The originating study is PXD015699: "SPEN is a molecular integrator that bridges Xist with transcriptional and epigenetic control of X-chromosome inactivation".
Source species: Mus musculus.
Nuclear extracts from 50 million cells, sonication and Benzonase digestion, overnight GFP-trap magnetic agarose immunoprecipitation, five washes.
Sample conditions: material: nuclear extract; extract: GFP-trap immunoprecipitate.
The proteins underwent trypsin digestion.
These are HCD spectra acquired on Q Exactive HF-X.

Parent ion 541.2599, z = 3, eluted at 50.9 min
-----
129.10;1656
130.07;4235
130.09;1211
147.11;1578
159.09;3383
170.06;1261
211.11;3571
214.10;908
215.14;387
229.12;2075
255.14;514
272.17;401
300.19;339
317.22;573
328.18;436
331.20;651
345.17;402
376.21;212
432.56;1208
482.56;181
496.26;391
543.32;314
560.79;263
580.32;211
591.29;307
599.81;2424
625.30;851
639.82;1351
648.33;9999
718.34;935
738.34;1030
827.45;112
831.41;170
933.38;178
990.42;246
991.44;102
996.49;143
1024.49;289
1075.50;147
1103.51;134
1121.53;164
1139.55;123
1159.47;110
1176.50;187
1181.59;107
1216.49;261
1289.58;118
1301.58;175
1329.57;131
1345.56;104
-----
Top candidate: WWEEERYPEGIK
Estimated probability: 99%
Mods: none
Theoretical neutral mass: 1620.7573 Da
Precursor error: +0.4 ppm
Bond coverage: 8 of 11
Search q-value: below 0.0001
From protein: DNA topoisomerase 1 (Top1, Q04750)
Position in protein: 207-218
Species: Mus musculus
Observed mass: 1620.758 Da
Order not fixed by the main ion series: E5-Y7, G10-I11
Fragment matches: 129.10 y(1)-H2O; 130.09 y(1)-NH3; 147.11 y(1); 159.09 immonium W; 300.19 y(3)-NH3; 317.22 y(3); 345.17 a(2); 496.26 y(8)++; 543.32 y(5); 560.79 y(9)++; 625.30 y(10)++; 718.34 y(11)++; 738.34 b(11)++; 1159.47 b(8)-NH3; 1176.50 b(8); 1345.56 b(10)-NH3